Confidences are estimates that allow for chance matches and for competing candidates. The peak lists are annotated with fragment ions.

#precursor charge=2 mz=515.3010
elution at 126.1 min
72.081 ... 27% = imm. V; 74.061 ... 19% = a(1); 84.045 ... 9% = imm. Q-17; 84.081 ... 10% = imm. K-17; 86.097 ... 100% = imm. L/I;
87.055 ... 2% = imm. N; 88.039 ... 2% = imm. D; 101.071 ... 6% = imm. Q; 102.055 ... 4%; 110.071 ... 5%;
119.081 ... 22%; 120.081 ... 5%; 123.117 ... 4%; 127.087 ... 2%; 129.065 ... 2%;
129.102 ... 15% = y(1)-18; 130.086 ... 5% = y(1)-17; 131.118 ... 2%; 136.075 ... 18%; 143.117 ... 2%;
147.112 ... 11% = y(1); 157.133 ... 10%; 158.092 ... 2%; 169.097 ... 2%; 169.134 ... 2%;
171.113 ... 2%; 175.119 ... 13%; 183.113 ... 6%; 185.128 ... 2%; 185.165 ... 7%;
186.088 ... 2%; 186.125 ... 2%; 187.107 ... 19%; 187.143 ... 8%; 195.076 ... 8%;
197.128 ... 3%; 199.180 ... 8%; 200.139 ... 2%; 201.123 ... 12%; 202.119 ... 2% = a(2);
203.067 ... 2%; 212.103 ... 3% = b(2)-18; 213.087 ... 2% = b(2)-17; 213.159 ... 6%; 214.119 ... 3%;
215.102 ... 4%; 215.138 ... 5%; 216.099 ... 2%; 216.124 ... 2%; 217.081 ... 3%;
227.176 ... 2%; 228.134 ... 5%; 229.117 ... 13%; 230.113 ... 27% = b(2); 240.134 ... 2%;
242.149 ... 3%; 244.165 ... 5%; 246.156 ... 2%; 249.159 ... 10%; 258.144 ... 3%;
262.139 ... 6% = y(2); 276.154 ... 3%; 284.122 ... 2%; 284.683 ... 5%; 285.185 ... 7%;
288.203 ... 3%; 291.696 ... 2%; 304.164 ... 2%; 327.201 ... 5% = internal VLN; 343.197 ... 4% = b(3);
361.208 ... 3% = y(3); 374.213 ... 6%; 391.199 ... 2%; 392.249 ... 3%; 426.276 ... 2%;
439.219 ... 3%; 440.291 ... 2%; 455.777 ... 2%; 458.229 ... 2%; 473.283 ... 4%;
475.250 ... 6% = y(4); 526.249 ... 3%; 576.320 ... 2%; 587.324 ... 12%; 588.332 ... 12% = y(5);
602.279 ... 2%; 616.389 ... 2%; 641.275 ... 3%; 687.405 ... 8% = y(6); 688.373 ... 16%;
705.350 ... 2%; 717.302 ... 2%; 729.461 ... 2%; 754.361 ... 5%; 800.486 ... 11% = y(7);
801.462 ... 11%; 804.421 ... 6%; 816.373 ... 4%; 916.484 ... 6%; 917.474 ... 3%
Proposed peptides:
- TQLVLNVDK 99%
Formula: C45H80N12O15 | Theoretical neutral mass: 1028.5866 Da | Mass error: +0.8 ppm | Cleavages seen: 7 of 8 | Protein's organism: Danio rerio | Measured neutral mass: 1028.587 Da | Residues the ladder does not order: T1-Q2
Likely also present: LDLTNVQAR [z=2] - y(1) = 175.119, b(2) = 229.117, y(2) = 246.156, y(3) = 374.213, y(4) = 473.283, y(5) = 587.324, y(6) = 688.373, y(8) = 916.484

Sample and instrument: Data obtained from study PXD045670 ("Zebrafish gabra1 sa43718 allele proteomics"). The specimen is from Danio rerio. Recorded for this sample: material: whole brain homogenate. The proteins had been digested by trypsin. MS instrument: Q Exactive.